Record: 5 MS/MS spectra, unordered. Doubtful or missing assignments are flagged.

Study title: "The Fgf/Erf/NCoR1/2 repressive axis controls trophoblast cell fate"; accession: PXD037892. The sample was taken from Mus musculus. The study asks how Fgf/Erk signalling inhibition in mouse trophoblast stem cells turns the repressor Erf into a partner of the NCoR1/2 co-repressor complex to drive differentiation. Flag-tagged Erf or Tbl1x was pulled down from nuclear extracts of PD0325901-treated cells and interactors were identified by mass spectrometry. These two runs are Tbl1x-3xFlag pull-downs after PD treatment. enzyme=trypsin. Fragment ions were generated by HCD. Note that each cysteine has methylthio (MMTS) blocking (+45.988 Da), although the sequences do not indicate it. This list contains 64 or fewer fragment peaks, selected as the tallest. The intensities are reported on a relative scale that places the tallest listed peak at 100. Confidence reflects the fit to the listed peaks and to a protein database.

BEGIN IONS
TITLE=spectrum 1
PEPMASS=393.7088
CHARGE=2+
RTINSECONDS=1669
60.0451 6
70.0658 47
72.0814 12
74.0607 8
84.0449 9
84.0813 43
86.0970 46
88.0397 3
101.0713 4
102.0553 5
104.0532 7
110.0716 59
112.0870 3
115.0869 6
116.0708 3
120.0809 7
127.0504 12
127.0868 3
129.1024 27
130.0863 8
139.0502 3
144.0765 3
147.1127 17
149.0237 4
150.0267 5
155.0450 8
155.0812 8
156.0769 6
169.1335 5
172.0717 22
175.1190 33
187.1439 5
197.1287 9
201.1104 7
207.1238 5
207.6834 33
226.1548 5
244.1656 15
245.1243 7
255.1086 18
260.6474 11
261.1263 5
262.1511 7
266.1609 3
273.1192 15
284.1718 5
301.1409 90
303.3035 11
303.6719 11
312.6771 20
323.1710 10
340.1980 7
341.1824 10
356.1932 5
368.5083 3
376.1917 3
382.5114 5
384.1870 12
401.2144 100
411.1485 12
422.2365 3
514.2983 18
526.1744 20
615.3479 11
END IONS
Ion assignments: 175.1190 y1 +R, 401.2144 y3 +PE, 514.2983 y4 +L, 615.3479 y5 +T, 172.0717 b2 +GN, 273.1192 b3 +T, 384.1870 y3-NH3, 356.1932 y6-H2O²⁺, 155.0450 b2-NH3, 255.1086 b3-H2O, 144.0765 a2, 245.1243 a3, 70.0658 P immonium, 74.0607 T immonium, 84.0449 E-H2O immonium, 86.0970 L/I immonium, 102.0553 E immonium, 112.0870 R-NH3 immonium
Candidates:
1. GNTLPER (prob. 0.80)

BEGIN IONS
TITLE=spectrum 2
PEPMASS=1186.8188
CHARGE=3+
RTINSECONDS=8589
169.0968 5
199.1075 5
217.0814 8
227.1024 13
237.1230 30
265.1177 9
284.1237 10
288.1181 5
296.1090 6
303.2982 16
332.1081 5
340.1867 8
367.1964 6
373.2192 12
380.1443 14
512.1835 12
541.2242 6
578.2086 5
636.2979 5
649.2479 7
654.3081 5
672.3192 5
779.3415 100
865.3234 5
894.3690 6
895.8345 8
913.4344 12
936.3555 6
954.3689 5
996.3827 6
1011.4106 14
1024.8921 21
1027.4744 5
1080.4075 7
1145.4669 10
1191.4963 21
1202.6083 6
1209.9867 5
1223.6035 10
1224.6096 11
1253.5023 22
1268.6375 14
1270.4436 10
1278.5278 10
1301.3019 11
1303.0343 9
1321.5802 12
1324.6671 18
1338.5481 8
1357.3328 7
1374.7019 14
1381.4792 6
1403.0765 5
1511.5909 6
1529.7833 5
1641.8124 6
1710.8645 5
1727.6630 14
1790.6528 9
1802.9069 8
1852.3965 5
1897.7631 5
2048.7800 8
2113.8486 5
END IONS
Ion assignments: 296.1090 y2 +CK, 512.1835 y4 +SE, 779.3415 y7 +PGL, 894.3690 y8 +D, 1191.4963 y11 +PAE, 1278.5278 y12 +S, 996.3827 y18²⁺, 2048.7800 y19 +G, 1024.8921 y19²⁺, 1145.4669 y21²⁺ +IQ, 1209.9867 y22²⁺ +E, 1253.5023 y23²⁺ +S, 1303.0343 y24²⁺ +V, 1338.5481 y25²⁺ +A, 1403.0765 y26²⁺ +E, 265.1177 b2 +TY, 380.1443 b3 +D, 954.3689 b9, 1080.4075 y20-NH3²⁺, 578.2086 b5-H2O, 649.2479 b6-H2O, 865.3234 b8-H2O, 936.3555 b9-H2O, 237.1230 a2, 169.0968 PA internal, 217.0814 DT internal, 288.1181 TDA internal, 332.1081 DTD internal
Candidates:
1. TYDTDASEAVSEIQGPCSENHSPAEDPGLSECK (prob. 0.99)
Modified residues: only the fixed ones
Intensity explained: 53%
Source protein: Telomere-associated protein RIF1 (Rif1, Q6PR54)

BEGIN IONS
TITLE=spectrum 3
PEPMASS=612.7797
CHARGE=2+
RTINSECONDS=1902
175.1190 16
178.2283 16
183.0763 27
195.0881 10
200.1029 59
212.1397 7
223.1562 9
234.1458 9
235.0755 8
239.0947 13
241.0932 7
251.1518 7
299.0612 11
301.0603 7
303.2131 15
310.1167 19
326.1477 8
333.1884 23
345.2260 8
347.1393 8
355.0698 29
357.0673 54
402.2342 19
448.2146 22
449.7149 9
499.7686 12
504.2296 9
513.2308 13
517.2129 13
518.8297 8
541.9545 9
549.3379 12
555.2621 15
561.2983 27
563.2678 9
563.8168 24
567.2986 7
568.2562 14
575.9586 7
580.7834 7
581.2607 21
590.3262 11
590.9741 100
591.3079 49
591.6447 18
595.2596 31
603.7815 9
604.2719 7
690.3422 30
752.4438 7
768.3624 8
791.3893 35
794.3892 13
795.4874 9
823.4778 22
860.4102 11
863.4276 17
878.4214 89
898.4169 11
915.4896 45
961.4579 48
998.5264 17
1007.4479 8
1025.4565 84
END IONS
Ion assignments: 175.1190 y1 +R, 333.1884 y3 +SA, 448.2146 y4 +D, 561.2983 y5 +I, 690.3422 y6 +E, 791.3893 y7 +T, 878.4214 y8 +S, 1025.4565 y9 +M[Oxidation], 513.2308 y9²⁺, 200.1029 b2 +AQ, 347.1393 b3 +M[Oxidation], 860.4102 y8-H2O, 961.4579 y9-CH4SO, 1007.4479 y9-H2O, 504.2296 y9-H2O²⁺, 568.2562 y10-H2O²⁺, 183.0763 b2-NH3, 517.2129 b5-H2O, 580.7834 precursor-CH4SO²⁺, 604.2719 precursor-NH3²⁺
Candidates:
1. AQM[Oxidation]STEIDSAR (prob. 0.99)
Modified residues: oxidation on M3
Intensity explained: 42%
Source protein: Telomere-associated protein RIF1 (Rif1, Q6PR54)

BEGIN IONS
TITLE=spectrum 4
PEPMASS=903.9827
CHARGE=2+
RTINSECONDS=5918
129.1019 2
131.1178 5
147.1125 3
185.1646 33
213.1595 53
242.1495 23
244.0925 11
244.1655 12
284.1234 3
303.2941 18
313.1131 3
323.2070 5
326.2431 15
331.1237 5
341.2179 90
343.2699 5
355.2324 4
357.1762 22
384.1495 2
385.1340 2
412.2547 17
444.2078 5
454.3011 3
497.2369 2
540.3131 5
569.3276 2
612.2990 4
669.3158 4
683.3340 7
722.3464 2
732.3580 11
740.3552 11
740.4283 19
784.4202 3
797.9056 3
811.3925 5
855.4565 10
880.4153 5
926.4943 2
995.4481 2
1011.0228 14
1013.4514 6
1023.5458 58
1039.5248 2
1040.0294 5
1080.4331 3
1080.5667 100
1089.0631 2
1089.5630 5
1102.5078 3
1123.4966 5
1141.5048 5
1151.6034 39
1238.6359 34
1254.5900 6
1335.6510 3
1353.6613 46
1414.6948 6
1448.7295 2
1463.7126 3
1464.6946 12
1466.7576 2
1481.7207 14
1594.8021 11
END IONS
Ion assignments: 147.1125 y1 +K, 244.1655 y2 +P, 341.2179 y3 +P, 412.2547 y4 +A, 540.3131 y5 +Q, 740.4283 y7 +SL, 855.4565 y8 +D, 926.4943 y9 +A, 1023.5458 y10 +P, 1080.5667 y11 +G, 1151.6034 y12 +A, 1238.6359 y13 +S, 1353.6613 y14 +D, 1481.7207 y15 +Q, 1594.8021 y16 +L, 797.9056 y16²⁺, 213.1595 b2 +VI, 326.2431 b3 +L, 454.3011 b4 +Q, 569.3276 b5 +D, 784.4202 b8 +SAG, 1466.7576 b15, 129.1019 y1-H2O, 323.2070 y3-H2O, 1335.6510 y14-H2O, 1463.7126 y15-H2O, 1464.6946 y15-NH3, 732.3580 y15-H2O²⁺, 1448.7295 b15-H2O, 185.1646 a2, 242.1495 LQ internal, 244.0925 QD internal, 284.1234 PAD internal, 313.1131 QDS-H2O internal, 331.1237 QDS internal, 355.2324 ILQ internal, 357.1762 LQD internal, 444.2078 LQDS internal, 612.2990 PADSLQ internal
Candidates:
1. VILQDSAGPADSLQAPPK (prob. 0.99)
Modified residues: none
Intensity explained: 84%
Source protein: Telomere-associated protein RIF1 (Rif1, Q6PR54)

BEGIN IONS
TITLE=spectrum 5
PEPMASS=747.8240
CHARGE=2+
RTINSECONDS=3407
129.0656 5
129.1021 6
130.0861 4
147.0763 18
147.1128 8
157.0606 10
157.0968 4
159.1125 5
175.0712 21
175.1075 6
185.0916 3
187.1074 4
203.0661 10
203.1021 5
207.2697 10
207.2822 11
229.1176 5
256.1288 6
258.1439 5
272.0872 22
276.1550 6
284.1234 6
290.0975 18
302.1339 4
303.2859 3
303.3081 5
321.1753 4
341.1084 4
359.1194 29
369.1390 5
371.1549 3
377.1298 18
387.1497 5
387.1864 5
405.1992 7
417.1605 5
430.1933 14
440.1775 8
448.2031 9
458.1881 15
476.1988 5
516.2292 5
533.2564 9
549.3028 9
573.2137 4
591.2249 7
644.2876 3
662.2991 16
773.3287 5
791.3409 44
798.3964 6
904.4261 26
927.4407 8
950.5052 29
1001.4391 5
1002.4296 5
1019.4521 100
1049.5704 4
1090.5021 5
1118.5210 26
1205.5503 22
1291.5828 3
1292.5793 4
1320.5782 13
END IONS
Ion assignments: 147.1128 y1 +K, 276.1550 y2 +E, 405.1992 y3 +E, 533.2564 y4 +Q, 662.2991 y5 +E, 791.3409 y6 +E, 904.4261 y7 +I, 1019.4521 y8 +D, 1118.5210 y9 +V, 1205.5503 y10 +S, 1320.5782 y11 +D, 175.0712 b2 +SS, 290.0975 b3 +D, 377.1298 b4 +S, 476.1988 b5 +V, 591.2249 b6 +D, 129.1021 y1-H2O, 130.0861 y1-NH3, 258.1439 y2-H2O, 387.1864 y3-H2O, 516.2292 y4-NH3, 644.2876 y5-H2O, 773.3287 y6-H2O, 1001.4391 y8-H2O, 1002.4296 y8-NH3, 157.0606 b2-H2O, 272.0872 b3-H2O, 359.1194 b4-H2O, 458.1881 b5-H2O, 573.2137 b6-H2O, 147.0763 a2, 448.2031 a5, 159.1125 SV-CO internal, 187.1074 SV internal, 203.0661 SD internal, 229.1176 DI internal, 284.1234 DSV-H2O internal, 302.1339 DSV internal, 369.1390 EEQ-H2O internal, 387.1497 EEQ internal, 417.1605 DSVD internal
Candidates:
1. SSDSVDIEEQEEK (prob. 0.99)
Modified residues: none
Intensity explained: 77%
Source protein: Telomere-associated protein RIF1 (Rif1, Q6PR54)